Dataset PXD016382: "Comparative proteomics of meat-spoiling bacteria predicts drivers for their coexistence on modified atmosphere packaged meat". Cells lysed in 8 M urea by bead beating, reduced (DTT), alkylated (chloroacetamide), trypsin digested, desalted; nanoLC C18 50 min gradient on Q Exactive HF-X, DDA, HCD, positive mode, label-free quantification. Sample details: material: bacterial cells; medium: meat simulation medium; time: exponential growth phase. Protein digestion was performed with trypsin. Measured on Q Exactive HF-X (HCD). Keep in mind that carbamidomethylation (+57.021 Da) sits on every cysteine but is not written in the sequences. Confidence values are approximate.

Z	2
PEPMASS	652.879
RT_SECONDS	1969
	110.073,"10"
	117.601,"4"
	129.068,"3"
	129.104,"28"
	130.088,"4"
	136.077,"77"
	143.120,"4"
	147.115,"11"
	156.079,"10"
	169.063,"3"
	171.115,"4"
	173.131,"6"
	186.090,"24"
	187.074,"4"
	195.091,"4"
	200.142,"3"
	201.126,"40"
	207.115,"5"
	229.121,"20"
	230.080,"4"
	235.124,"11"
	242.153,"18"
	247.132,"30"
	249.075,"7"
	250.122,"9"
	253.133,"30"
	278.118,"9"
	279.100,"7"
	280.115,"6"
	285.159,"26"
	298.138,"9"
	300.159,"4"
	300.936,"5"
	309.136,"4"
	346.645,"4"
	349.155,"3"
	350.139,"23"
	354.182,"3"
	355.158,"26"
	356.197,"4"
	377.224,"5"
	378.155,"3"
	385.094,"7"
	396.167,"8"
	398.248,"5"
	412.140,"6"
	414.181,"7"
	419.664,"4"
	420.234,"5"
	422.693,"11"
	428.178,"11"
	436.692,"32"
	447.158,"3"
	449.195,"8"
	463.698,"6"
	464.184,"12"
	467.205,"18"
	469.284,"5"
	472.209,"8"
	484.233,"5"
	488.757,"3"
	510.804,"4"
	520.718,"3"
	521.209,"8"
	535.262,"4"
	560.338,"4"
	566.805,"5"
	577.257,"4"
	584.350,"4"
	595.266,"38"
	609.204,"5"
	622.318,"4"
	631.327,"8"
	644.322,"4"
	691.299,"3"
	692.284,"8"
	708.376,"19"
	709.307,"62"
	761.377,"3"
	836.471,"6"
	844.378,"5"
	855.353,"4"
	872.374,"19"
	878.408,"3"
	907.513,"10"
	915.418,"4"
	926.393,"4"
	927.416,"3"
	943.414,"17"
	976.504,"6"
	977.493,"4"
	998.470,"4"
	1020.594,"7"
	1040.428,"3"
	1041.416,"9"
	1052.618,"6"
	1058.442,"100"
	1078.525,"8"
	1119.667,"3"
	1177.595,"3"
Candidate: GQVIAKPGSITPH
ID confidence: 80%
Alternative assignments: GQVLAKPGSITPH (confidence 15%)
Leucine and isoleucine cannot be told apart here.
Observed mass: 1303.743 Da
Interpreted peaks under the best match: 110.073 [H immonium], 156.079 [y1], 169.063 [b2-NH3], 186.090 [b2], 235.124 [y2-H2O], 253.133 [y2], 285.159 [b3], 354.182 [y3], 398.248 [b4], 469.284 [b5], 510.804 [y10++], 560.338 [y11++], 708.376 [y7], 836.471 [y8], 907.513 [y9], 1020.594 [y10], 1052.618 [b11], 1119.667 [y11]